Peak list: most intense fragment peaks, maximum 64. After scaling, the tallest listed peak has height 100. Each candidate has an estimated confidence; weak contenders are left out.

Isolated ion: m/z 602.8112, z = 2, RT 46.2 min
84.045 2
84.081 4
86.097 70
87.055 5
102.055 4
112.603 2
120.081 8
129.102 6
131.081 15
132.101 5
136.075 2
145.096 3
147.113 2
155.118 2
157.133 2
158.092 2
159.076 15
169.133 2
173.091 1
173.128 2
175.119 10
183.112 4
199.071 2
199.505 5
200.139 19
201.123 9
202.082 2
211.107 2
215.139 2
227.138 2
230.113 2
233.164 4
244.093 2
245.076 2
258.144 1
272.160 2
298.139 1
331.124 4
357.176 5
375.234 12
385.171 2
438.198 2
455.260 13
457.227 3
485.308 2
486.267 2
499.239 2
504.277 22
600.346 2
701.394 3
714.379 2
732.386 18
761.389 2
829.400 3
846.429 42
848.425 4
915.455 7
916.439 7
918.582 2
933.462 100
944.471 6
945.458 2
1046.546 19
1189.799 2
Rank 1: SALSNEVESLR
Posterior probability: 99%
PTMs: none | Molecular formula: C49H85N15O20 | Precursor error: -1.4 ppm | Share of listed intensity explained: 75% | From protein: Paramyosin (A0A3Q0KEE5) | Organism: Schistosoma mansoni | Observed mass: 1203.608 Da
Ion assignments:
| m/z | ion |
|---|---|
| 84.045 | imm(E-18) |
| 86.097 | imm(L/I) |
| 87.055 | imm(N) |
| 102.055 | imm(E) |
| 131.081 | a2 |
| 158.092 | y1-17 |
| 159.076 | b2 |
| 173.128 | int. LS-28 |
| 175.119 | y1 |
| 183.112 | int. LS-18 |
| 201.123 | int. LS |
| 202.082 | int. SN |
| 244.093 | int. NE |
| 272.160 | b3 |
| 331.124 | int. SNE |
| 375.234 | y3 |
| 486.267 | y4-18 |
| 504.277 | y4 |
| 714.379 | y6-18 |
| 732.386 | y6 |
| 829.400 | y7-17 |
| 846.429 | y7 |
| 915.455 | y8-18 |
| 916.439 | y8-17 |
| 933.462 | y8 |
| 1046.546 | y9 |

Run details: The sample under study is from Schistosoma mansoni. Dissected worm fragments were sonicated, denatured with RapiGest, reduced, alkylated and trypsin-digested; 700 ng of peptides per run were separated over a 90 min gradient on a Q Exactive HF in positive mode with Top16 DDA. Recorded for this sample: material: esophageal fragment of adult worm; time: adult, 45 days after mouse infection. Enzyme: trypsin. Spectra were acquired on Q Exactive HF.